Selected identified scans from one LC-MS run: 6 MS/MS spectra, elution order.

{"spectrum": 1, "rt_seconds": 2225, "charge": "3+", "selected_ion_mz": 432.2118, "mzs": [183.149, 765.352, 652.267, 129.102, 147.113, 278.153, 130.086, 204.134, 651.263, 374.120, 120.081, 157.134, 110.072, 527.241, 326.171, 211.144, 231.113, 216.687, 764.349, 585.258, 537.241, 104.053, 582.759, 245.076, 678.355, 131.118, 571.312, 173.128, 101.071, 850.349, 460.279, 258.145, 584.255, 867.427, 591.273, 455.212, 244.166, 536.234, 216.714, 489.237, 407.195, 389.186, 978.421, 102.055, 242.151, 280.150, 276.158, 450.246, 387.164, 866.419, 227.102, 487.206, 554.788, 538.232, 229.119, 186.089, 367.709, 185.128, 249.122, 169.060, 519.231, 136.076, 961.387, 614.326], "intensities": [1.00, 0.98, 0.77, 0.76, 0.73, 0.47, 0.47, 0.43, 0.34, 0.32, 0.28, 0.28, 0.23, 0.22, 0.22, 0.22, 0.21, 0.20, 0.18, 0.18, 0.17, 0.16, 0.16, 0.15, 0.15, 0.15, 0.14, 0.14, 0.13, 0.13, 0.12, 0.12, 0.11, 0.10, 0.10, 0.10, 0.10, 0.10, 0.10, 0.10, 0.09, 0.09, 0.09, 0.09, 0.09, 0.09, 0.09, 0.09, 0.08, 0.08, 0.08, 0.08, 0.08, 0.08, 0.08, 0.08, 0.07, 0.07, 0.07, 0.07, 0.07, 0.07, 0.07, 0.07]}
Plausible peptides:
#1 IQFDRAMNDGK (confidence 0.90)
PTMs: none; Theoretical neutral mass: 1293.6136 Da; Precursor mass error: +0.0 ppm; Protein match: Anaphase-promoting complex subunit 5 (Anapc5, Q8BTZ4)
Interpreted peaks:
imm Q: 101.071
imm M: 104.053
imm F: 120.081
y1-H2O: 129.102
y1-NH3: 130.086
y1: 147.113
y2: 204.134
b2: 242.151
y9++: 527.241
b9-H2O++: 537.241
y10-NH3++: 582.759
y10++: 591.273
Further peaks fit a co-eluting peptide: LDPEEMK (2+), giving b2 229.119, y2 278.153, b3 326.171, y3 407.195, b4 455.212, b5 584.255

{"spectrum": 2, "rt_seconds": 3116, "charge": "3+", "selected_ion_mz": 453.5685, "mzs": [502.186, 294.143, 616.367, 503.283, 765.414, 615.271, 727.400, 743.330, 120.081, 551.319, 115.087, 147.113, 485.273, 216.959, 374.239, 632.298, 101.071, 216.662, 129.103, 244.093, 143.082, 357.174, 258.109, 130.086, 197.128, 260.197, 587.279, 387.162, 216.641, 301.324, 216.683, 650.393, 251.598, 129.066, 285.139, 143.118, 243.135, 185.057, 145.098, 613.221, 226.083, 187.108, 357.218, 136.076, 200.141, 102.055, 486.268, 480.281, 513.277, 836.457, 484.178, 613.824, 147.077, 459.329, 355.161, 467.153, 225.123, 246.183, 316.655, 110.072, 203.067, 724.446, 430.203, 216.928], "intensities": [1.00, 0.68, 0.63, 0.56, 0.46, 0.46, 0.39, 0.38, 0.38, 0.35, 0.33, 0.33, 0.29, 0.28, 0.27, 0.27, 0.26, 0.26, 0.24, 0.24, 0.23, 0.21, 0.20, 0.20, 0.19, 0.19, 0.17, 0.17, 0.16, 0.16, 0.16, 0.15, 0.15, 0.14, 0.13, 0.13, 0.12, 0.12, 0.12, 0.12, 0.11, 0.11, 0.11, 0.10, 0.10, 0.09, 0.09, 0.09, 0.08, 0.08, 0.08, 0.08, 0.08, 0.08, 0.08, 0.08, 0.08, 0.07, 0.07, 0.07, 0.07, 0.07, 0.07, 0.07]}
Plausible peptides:
#1 DDRDLQIENLK (confidence 0.99)
PTMs: none; Theoretical neutral mass: 1357.6838 Da; Precursor mass error: -0.1 ppm; Protein match: Huntingtin-interacting protein 1-related protein (Hip1r, Q9JKY5)
Interpreted peaks:
imm Q: 101.071
imm E: 102.055
y1-H2O: 129.103
y1-NH3: 130.086
y1: 147.113
a2: 203.067
int IE-H2O: 225.123
int EN-H2O: 226.083
int IE: 243.135
int EN: 244.093
b4++: 251.598
y2: 260.197
int DLQ: 357.174
y3: 374.239
b3: 387.162
b4-H2O: 484.178
y4-H2O: 485.273
b4: 502.186
y4: 503.283
int RDLQ: 513.277
a5: 587.279
y10-NH3++: 613.824
b5: 615.271
y5: 616.367
y6-NH3: 727.400
b6: 743.330

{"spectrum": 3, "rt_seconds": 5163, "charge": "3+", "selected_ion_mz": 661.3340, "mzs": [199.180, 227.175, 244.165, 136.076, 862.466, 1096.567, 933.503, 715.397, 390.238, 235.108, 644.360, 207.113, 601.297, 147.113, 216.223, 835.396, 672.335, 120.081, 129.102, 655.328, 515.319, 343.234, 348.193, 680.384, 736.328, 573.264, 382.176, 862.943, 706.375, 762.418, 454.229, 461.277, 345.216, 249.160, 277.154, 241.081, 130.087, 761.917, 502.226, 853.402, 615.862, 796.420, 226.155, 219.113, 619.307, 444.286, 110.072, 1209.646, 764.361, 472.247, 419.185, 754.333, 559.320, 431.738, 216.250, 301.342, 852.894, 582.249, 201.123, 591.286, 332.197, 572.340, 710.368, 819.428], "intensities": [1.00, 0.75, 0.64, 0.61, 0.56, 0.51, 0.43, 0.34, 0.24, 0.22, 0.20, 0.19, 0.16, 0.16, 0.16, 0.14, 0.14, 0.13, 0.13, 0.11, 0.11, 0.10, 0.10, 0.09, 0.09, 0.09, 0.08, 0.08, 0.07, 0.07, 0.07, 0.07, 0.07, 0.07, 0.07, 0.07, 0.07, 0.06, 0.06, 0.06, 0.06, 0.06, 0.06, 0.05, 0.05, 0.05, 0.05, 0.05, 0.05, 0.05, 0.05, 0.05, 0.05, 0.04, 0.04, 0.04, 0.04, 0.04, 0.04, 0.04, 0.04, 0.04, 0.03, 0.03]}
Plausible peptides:
#1 QESDYEILERFPGASLK (confidence 0.99)
PTMs: none; Theoretical neutral mass: 1980.9793 Da; Precursor mass error: +0.5 ppm; Protein match: Isoleucine--tRNA ligase, cytoplasmic (Iars1, Q8BU30)
Interpreted peaks:
imm F: 120.081
y1-H2O: 129.102
y1-NH3: 130.087
imm Y: 136.076
y1: 147.113
y4-NH3++: 201.123
b2-NH3: 241.081
y10++: 559.320
y6: 572.340
y11++: 615.862
prec-H2O+++: 655.328
y12++: 680.384
y13++: 761.917
y13++ isotope: 762.418
y14++: 819.428
b15-H2O++: 852.894
b15-H2O++ isotope: 853.402
y15++: 862.943
Further peaks fit a co-eluting peptide: LLYAFAEATVPK (2+), giving b2 227.175, y2 244.165, y3 343.234, b3 390.238, b4 461.277, y5 515.319, y6 644.360, y7 715.397, y8 862.466, y9 933.503, y10 1096.567, y11 1209.646

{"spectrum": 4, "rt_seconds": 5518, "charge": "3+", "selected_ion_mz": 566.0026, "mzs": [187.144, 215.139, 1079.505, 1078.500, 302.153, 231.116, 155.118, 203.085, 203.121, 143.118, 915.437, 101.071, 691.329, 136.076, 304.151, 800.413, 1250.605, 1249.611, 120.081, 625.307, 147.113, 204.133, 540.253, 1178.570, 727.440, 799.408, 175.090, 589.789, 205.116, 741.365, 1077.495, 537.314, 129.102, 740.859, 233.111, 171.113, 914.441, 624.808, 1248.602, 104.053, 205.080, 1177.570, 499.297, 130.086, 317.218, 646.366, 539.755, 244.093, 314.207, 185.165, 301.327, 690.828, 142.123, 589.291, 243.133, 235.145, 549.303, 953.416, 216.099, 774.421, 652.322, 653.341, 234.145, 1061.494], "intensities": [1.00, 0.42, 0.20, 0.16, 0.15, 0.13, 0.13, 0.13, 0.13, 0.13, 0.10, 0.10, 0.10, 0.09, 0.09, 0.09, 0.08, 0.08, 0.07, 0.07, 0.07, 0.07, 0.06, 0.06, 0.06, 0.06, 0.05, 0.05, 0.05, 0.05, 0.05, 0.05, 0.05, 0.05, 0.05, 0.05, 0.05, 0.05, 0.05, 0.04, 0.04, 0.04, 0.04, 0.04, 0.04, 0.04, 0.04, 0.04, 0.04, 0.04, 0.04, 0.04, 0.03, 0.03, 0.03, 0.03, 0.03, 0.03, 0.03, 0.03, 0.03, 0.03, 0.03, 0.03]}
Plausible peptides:
#1 LEDVVIDRNLLVLGK (confidence 0.90)
PTMs: none; Theoretical neutral mass: 1694.9931 Da; Precursor mass error: -4.2 ppm; Protein match: Tyrosine-protein kinase Mer (Mertk, Q60805)
Interpreted peaks:
y1-H2O: 129.102
y1-NH3: 130.086
y1: 147.113
y2: 204.133
a2: 215.139
b2: 243.133
y3: 317.218
y13++: 727.440
Further peaks fit a co-eluting peptide: TLVMAVYDFDRFSK (3+), giving y2 234.145, b3 314.207, y4 537.314, y6 799.408, y7 914.441, y8 1077.495

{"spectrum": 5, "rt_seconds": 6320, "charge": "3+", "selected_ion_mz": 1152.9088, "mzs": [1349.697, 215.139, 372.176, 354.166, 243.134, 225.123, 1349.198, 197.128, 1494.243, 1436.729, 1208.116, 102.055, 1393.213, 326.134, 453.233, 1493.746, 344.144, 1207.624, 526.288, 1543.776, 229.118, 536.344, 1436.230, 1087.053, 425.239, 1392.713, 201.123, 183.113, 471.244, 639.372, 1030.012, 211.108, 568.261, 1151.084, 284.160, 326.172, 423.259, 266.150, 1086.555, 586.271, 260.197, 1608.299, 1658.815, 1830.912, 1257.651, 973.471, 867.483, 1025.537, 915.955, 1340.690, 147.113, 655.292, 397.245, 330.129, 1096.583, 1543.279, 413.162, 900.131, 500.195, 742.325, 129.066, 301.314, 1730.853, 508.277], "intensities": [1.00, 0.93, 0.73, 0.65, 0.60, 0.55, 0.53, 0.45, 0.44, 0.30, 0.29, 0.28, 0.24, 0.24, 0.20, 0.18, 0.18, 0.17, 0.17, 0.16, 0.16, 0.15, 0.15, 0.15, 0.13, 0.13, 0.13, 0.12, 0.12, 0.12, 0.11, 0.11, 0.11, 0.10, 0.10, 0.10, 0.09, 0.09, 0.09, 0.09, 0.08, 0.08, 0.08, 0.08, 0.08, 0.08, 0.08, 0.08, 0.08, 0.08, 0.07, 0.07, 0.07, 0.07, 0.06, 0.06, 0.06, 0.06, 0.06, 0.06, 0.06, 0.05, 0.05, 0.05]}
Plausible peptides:
#1 EIEVDSSPSVLEILDTAGTEQFASMRDLYIK (confidence 0.99)
PTMs: none; Theoretical neutral mass: 3455.7018 Da; Precursor mass error: +0.8 ppm
Interpreted peaks:
a1: 102.055
int AG: 129.066
y1: 147.113
int EV-CO: 201.123
int EV-H2O: 211.108
a2: 215.139
b2-H2O: 225.123
int EV: 229.118
b2: 243.134
y2: 260.197
int PSV-H2O: 266.150
int PSV: 284.160
int EVD-H2O: 326.134
int EVD: 344.144
b3-H2O: 354.166
b3: 372.176
int PSVL: 397.245
y3: 423.259
b4-H2O: 453.233
b4: 471.244
int PSVLE: 526.288
y4: 536.344
b5-H2O: 568.261
b5: 586.271
int PSVLEI: 639.372
b6-H2O: 655.292
b7-H2O: 742.325
y16++: 915.955
y17++: 973.471
y8: 1025.537
y18++: 1030.012
y19++: 1086.555
y19++ isotope: 1087.053
y9: 1096.583
y20++: 1151.084
y21++: 1207.624
y21++ isotope: 1208.116
y24-NH3++: 1340.690
y24++: 1349.198
y24++ isotope: 1349.697
y25++: 1392.713
y25++ isotope: 1393.213
y26++: 1436.230
y26++ isotope: 1436.729
y27++: 1493.746
y27++ isotope: 1494.243
y28++: 1543.279
y28++ isotope: 1543.776
y14: 1658.815
y16: 1830.912

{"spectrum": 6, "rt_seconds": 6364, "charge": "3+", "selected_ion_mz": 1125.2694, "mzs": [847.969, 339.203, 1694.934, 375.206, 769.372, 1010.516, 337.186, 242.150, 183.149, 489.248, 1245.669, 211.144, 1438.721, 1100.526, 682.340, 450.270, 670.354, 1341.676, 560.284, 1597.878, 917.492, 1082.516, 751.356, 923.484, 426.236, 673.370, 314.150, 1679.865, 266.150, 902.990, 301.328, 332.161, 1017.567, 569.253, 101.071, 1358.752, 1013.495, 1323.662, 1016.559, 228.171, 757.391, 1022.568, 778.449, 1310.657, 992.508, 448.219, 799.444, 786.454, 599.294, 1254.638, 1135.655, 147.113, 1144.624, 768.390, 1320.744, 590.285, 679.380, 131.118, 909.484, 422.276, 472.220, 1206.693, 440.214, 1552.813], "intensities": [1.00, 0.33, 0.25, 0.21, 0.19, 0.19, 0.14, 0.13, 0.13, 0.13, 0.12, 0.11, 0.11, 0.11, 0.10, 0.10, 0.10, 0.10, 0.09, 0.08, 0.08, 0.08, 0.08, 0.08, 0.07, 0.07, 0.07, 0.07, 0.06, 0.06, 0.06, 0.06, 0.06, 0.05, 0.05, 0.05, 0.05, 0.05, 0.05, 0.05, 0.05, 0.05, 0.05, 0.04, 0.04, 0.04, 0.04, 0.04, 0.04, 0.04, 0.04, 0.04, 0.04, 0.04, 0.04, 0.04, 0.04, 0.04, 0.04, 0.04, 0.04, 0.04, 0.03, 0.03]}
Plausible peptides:
#1 LQPPSGTELSPFSPIQPPAAITQVMLLANPMK (confidence 0.99)
PTMs: none; Theoretical neutral mass: 3372.7826 Da; Precursor mass error: +1.1 ppm; Protein match: ADP-ribosylation factor-binding protein GGA3 (Gga3, Q8BMI3)
Interpreted peaks:
imm Q: 101.071
y1: 147.113
int PI-CO: 183.149
int PI: 211.144
b2: 242.150
int PPA: 266.150
int SPF-H2O: 314.150
int SPF: 332.161
y6++: 337.186
b3: 339.203
y3: 375.206
int SPIQ: 426.236
int PPSGT: 440.214
int PPAAI: 450.270
y4-NH3: 472.220
y4: 489.248
y5: 560.284
int PPSGTE: 569.253
int PFSPIQ: 670.354
y6: 673.370
y7: 786.454
y15++: 799.444
y16++: 847.969
y17-H2O++: 902.990
y8: 917.492
b9: 923.484
b10-H2O: 992.508
b10: 1010.516
y9: 1016.559
y9 isotope: 1017.567
y10: 1144.624
y11: 1245.669
b12: 1254.638
b13-H2O: 1323.662
b13: 1341.676
y12: 1358.752
b14: 1438.721
y15: 1597.878
b16: 1679.865
y16: 1694.934

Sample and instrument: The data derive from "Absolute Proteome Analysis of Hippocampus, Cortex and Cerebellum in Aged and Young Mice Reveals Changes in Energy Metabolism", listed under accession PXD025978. This one is from Mus musculus. Sample details: strain: C57BL/10J; extract: SDS lysate, MED FASP LysC and trypsin digest. Peptides were produced with trypsin as the protease. The measurements used Q Exactive HF as the mass spectrometer and HCD for fragmentation.